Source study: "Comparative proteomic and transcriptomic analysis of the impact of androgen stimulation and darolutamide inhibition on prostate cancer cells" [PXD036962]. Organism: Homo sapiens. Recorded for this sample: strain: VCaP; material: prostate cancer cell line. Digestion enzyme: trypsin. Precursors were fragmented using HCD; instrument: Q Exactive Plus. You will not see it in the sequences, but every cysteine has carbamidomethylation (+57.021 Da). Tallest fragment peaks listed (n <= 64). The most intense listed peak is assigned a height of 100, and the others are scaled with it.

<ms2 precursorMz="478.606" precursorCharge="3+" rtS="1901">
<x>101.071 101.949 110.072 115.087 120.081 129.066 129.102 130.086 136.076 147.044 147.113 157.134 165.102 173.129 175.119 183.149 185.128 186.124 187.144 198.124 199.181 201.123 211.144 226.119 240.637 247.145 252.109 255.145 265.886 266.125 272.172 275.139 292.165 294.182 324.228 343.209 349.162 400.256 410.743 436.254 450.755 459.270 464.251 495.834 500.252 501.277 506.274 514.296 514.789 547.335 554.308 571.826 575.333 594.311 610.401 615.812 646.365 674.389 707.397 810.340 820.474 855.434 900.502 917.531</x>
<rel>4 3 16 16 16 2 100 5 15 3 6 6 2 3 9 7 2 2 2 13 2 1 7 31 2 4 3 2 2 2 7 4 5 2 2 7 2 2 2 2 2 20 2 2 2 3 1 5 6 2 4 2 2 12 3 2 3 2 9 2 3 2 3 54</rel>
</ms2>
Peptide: YKPQPLINHAPR (prob. 99%)
Modified residues: none
Intensity explained: 42%
Bond coverage: 9 of 11
Precursor neutral mass: 1432.796 Da
Labelled peaks: Q immonium 101.071 | H immonium 110.072 | Y immonium 136.076 | y1 175.119 | y4++ 240.637 | y2-NH3 255.145 | y2 272.172 | b2-NH3 275.139 | b2 292.165 | internal-PLI 324.228 | y3 343.209 | y7++ 410.743 | internal-PQPL 436.254 | y8-NH3++ 450.755 | y8++ 459.270 | b4-NH3 500.252 | y9-NH3++ 514.789 | y10++ 571.826 | internal-PLINH 575.333 | y5 594.311 | internal-PLINHA 646.365 | y6 707.397 | y7 820.474 | y8-NH3 900.502 | y8 917.531